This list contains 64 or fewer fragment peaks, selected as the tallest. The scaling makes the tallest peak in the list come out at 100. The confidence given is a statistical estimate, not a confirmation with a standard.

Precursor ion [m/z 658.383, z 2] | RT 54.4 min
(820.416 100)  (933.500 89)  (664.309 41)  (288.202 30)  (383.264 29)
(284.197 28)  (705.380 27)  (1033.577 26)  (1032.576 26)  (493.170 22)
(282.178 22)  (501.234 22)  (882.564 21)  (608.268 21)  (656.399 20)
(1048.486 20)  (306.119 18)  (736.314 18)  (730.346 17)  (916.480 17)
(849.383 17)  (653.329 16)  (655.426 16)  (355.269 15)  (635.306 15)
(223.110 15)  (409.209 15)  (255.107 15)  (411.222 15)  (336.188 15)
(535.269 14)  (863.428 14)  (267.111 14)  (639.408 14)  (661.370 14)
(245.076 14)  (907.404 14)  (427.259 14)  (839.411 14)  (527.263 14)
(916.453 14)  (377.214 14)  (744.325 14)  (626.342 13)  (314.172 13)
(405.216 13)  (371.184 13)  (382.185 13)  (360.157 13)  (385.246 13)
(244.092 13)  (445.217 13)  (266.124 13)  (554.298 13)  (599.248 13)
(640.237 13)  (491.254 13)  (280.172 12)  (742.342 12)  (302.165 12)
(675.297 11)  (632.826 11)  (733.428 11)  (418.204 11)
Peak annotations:
b3+ 284.197
a4+ 355.269
y3+ 377.214
b4+ 383.264
y4+ 491.254
y7+ 820.416
y8-NH3+ 916.480
y8+ 933.500
y9+ 1032.576
y9+ iso1 1033.577
Match: LGLVIDLTNTTR (98%)
Mods: none
Chemical formula: C57H102N16O19
Monoisotopic mass: 1314.7507 Da
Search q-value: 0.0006
Observed mass: 1314.751 Da

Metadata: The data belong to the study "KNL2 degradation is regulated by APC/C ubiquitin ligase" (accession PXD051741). Species sampled: Arabidopsis thaliana. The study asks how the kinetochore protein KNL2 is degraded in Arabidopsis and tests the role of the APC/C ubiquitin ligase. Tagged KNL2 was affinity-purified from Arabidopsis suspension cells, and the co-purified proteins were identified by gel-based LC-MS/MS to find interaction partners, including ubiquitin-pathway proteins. Sample conditions: extract: IgG bead affinity purification, in-gel tryptic digest. Proteins were subjected to digestion with trypsin. Recorded on maXis.